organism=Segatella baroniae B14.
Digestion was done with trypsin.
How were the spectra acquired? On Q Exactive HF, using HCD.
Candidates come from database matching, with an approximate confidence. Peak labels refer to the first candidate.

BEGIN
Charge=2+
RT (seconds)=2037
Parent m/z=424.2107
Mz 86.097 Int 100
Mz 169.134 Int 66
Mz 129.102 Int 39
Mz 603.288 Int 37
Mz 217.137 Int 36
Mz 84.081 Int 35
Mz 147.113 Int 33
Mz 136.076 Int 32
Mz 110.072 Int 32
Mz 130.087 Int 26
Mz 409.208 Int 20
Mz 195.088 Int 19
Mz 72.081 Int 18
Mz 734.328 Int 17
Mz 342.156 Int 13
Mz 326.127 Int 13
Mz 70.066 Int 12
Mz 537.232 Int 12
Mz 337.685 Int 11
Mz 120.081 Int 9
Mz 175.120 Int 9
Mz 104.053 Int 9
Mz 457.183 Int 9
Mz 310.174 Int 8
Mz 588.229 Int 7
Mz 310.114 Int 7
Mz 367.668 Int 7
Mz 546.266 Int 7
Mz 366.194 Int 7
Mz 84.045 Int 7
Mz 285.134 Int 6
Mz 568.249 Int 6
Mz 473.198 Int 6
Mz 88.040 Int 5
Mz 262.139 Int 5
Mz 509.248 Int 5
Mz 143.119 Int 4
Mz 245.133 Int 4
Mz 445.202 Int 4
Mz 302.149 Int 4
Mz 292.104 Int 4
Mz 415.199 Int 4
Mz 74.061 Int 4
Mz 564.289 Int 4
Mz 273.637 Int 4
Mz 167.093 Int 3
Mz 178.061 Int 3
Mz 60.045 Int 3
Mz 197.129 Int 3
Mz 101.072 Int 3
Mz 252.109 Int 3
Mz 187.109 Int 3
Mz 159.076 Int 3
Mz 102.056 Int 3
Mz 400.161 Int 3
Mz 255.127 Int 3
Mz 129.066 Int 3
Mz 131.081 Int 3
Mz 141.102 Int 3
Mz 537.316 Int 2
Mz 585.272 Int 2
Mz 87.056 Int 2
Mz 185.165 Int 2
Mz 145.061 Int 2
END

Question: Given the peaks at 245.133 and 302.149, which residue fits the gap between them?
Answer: Observed 57.016, residue mass 57.021, matched to glycine (G).

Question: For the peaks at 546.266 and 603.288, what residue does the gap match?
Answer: The spacing of 57.022 matches glycine (G), whose residue mass is 57.021.

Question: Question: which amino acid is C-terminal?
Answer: Lysine (K)

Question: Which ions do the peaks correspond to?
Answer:
y1+ +K	147.113
y2+ +D	262.139
y3+ +F	409.208
y4+ +H	546.266
y4++	273.637
y5+ +G	603.288
y6+ +M	734.328
y6++	367.668
b2+ +LM	245.133
b3+ +G	302.149
y1-H2O+	129.102
y1-NH3+	130.087
y5-H2O+	585.272
b6-H2O++	342.156
a2+	217.137
int. GH-CO	167.093
int. GH	195.088
int. HF	285.134
int. MGH	326.127
int. HFD	400.161
int. GHFD	457.183
int. MGHF	473.198
imm(K-NH3)	84.081
imm(L/I)	86.097
imm(D)	88.040
imm(M)	104.053
imm(H)	110.072
imm(F)	120.081

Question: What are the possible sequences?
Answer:
1) LMGHFDK: 99%

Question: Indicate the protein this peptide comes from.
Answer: HYDIN/VesB/CFA65-like Ig-like domain-containing protein (PBR_1633, D8DVM6), residues 93 to 99.

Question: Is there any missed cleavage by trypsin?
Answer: None.